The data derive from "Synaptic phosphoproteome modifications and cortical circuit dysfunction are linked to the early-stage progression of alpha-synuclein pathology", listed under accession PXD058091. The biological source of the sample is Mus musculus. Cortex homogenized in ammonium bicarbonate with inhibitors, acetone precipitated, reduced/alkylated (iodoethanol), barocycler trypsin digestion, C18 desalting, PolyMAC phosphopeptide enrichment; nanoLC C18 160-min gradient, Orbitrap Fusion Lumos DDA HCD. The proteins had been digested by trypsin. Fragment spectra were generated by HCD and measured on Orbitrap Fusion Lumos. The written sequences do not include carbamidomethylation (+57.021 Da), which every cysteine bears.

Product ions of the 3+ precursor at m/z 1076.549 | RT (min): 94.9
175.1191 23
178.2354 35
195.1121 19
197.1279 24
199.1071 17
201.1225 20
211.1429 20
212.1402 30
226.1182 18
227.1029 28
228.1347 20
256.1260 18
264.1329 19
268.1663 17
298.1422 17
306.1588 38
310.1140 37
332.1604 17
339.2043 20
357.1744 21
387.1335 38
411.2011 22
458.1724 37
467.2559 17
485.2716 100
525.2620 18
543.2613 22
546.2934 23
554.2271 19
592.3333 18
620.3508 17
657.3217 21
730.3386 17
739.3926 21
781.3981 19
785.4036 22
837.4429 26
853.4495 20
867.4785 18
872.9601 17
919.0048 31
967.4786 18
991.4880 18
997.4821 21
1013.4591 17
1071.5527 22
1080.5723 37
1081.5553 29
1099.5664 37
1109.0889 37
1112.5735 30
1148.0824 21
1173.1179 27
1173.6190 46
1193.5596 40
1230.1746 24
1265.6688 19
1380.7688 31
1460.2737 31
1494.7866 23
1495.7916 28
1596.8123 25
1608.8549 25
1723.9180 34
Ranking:
1. KT[+79.9663]PESFLGPNAALVDLDSLVSRPGPTPPGSK	tentative, 50%
2. KTPES[+79.9663]FLGPNAALVDLDSLVSRPGPTPPGSK	doubtful, 10%
3. something unlisted	tentative, 40%
Same sequence; the site is what is uncertain.
Measured neutral mass: 3226.625 Da
Peak annotations (first sequence):
212.1402 b2-H3PO4
256.1260 internal-GPT
268.1663 internal-LGP
310.1140 b2
467.2559 y5-H2O
485.2716 y5
525.2620 b5-H3PO4
837.4429 y9
1080.5723 y11
1173.1179 y24(2+)
1173.6190 y24(2+) isotope
1494.7866 y15
1495.7916 y15 isotope